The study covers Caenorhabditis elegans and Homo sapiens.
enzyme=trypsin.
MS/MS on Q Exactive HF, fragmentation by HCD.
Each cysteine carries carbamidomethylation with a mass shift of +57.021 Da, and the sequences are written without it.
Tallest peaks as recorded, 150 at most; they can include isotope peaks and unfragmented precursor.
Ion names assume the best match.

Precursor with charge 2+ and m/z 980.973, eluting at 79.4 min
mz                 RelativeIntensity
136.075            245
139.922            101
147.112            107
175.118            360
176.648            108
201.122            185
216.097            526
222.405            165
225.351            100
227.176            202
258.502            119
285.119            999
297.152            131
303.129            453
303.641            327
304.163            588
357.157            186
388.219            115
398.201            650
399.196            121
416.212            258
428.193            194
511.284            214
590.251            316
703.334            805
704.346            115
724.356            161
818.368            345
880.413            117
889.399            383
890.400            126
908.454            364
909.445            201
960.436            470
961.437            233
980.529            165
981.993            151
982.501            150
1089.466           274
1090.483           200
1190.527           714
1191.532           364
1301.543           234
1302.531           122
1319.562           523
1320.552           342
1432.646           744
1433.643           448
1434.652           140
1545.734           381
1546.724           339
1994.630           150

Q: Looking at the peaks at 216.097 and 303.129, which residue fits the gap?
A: Observed difference: 87.032. Matching residue: serine (S). Residue mass: 87.032.

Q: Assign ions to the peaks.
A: 175.12 = y1, 304.16 = y2, 590.25 = y5, 703.33 = y6, 818.37 = y7, 889.40 = y8, 960.44 = y9, 1190.53 = y11, 1319.56 = y12, 1432.65 = y13, 1545.73 = y14, 216.10 = b2, 303.13 = b3, 416.21 = b4, 1302.53 = y12-NH3, 285.12 = b3-H2O, 398.20 = b4-H2O, 511.28 = b5-H2O, 388.22 = a4, 201.12 = int. SI, 227.18 = int. II, 890.40 = y8 M+1, 961.44 = y9 M+1, 1191.53 = y11 M+1, 1433.64 = y13 M+1, 1434.65 = y13 M+2, 1546.72 = y14 M+1

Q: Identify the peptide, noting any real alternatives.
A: TNSIILETEAADLGNDER [very high, 99%]

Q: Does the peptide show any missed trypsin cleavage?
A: Missed sites: 0.

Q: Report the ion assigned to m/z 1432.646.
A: The ion observed at m/z 1432.646 is y13. It represents the last 13 residues (LETEAADLGNDER), charge 1+.